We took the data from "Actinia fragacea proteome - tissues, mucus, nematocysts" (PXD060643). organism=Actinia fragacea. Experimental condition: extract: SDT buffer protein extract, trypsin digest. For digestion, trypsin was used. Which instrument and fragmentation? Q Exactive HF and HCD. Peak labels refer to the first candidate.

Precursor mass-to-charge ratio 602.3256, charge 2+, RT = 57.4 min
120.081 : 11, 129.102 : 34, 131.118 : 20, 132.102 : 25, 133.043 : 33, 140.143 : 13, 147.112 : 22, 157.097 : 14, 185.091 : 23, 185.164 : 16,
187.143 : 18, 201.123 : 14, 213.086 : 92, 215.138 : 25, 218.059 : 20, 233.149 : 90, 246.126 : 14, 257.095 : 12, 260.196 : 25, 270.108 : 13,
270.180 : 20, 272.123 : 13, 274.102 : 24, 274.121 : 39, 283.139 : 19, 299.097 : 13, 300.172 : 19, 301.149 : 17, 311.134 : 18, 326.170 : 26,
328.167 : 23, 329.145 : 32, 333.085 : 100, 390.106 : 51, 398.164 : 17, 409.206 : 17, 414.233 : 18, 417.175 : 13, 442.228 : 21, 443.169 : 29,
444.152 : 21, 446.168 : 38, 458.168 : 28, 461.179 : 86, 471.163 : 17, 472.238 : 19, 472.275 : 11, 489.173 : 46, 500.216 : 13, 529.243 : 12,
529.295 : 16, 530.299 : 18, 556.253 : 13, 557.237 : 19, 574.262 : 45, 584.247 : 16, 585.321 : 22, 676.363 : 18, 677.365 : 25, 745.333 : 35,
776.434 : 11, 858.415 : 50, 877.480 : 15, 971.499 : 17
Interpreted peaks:
mz,ion
132.102,y1
215.138,y2-H2O
233.149,y2
274.102,b3
745.333,b7
858.415,b8
971.499,b9
Proposed peptides:
1. SDALKDDIITL - 99%
PTMs: none | Formula: C52H90N12O20 | Mass error: -2.3 ppm | Intensity explained: 16% | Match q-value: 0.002 | Measured neutral mass: 1202.637 Da | Specificity: one end was not made by the enzyme